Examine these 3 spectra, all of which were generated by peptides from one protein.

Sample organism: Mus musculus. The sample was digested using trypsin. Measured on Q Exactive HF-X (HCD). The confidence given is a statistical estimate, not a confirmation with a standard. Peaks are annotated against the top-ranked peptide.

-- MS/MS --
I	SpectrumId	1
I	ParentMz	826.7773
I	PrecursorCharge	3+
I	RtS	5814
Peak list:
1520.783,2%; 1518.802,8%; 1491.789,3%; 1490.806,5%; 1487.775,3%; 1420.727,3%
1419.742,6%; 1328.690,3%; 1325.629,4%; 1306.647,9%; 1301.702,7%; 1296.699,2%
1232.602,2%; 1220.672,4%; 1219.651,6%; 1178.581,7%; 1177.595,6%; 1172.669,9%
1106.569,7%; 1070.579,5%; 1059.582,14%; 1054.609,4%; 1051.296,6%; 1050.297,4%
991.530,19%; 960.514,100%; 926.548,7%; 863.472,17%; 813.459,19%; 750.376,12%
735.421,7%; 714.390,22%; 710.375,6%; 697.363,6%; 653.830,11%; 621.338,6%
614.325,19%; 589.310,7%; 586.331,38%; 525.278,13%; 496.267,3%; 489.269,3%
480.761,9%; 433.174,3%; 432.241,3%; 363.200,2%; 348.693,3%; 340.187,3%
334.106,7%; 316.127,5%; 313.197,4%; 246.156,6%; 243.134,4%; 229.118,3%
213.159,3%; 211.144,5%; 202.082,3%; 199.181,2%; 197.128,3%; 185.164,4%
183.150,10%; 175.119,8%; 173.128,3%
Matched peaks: y_1 at 175.12, int(PL-CO) at 183.15, int(LV-CO) at 185.16, int(VP) at 197.13, int(PL) at 211.14, int(LV) at 213.16, int(EV) at 229.12, int(EL) at 243.13, y_2 at 246.16, b_3 at 313.20, int(WE) at 316.13, int(PIE) at 340.19, b_8 2+ at 432.24, y_8 2+ at 480.76, int(IEVF) at 489.27, b_9 2+ at 496.27, b_5 at 525.28, b_10 2+ at 589.31, y_5 at 621.34, b_11 2+ at 653.83, b_12 2+ at 710.38, b_7 at 735.42, y_6 at 750.38, b_8 at 863.47, y_8 at 960.51, b_9 at 991.53, y_9 at 1059.58, y_10 at 1172.67, b_10 at 1177.60, y_11 at 1301.70, b_11 at 1306.65, b_12 at 1419.74, y_12 at 1487.78, a_13 at 1490.81, b_13 at 1518.80
Match: GVRPDPLQQWELVPIEVFEAR
ID confidence: 0.99

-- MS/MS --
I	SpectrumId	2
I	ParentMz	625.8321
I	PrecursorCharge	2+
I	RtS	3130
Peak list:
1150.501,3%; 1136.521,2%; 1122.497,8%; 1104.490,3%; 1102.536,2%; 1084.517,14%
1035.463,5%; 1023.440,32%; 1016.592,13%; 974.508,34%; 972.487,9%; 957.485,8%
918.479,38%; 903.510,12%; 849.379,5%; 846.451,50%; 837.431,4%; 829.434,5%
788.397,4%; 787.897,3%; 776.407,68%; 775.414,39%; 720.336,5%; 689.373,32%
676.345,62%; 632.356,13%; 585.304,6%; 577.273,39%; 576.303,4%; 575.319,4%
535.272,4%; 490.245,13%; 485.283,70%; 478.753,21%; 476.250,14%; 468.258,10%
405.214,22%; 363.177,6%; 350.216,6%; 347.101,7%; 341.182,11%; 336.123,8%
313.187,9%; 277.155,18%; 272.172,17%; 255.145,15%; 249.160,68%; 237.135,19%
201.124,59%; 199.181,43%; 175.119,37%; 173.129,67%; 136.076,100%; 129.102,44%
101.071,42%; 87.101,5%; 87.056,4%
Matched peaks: Imm-Q at 101.07, Imm-Y at 136.08, y_1 at 175.12, a_2 at 249.16, y_2-NH3 at 255.15, y_2 at 272.17, b_2 at 277.16, int(LQA) at 313.19, b_3 at 405.21, b_4 at 476.25, y_9-H2O 2+ at 478.75, y_4 at 490.25, b_5 at 575.32, y_5 at 577.27, y_6 at 676.35, y_7 at 775.41, y_8 at 846.45, y_9-NH3 at 957.49, y_9 at 974.51
Match: YLQAVVSSMPR
ID confidence: 0.99
Likely also present: LLSSEDIEGMR [z=2] - y_6 at 720.34, y_7 at 849.38, y_9 at 1023.44, y_10 at 1136.52

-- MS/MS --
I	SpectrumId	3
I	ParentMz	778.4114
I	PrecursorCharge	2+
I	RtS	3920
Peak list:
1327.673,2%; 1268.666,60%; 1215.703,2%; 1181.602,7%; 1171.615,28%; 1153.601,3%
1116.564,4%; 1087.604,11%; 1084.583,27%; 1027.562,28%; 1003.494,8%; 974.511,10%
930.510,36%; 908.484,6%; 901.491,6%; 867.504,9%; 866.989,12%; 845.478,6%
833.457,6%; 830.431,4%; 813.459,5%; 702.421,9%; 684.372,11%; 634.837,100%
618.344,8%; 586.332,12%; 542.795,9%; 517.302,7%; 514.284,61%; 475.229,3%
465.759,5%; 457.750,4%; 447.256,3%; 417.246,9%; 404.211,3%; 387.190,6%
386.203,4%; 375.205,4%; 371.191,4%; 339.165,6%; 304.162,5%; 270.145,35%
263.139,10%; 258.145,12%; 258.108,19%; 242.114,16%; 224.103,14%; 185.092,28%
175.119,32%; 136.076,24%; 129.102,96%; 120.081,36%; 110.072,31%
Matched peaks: y_1 at 175.12, int(PS) at 185.09, int(PSG-H2O) at 224.10, int(PSG) at 242.11, b_3-H2O at 270.15, y_2 at 304.16, int(PSGP) at 339.17, y_3 at 417.25, y_8 2+ at 465.76, y_9 2+ at 514.28, y_10 2+ at 542.80, y_12 2+ at 634.84, y_13 2+ at 684.37, y_6 at 702.42, y_7 at 833.46, y_8 at 930.51, y_9 at 1027.56, y_10 at 1084.58, y_11-H2O at 1153.60, y_11 at 1171.62, y_12 at 1268.67
Match: STVPSGPPMTAILER
ID confidence: 0.99
Likely also present: SSTLKEIEDLKLENLTLQEK [z=3] - y_3 at 404.21, b_5 at 517.30, y_5 at 618.34, y_7 at 845.48, y_8 at 974.51, b_9 at 1003.49, y_9 at 1087.60, y_10 at 1215.70

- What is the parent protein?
  Myotubularin-related protein 5 (Sbf1, Q6ZPE2).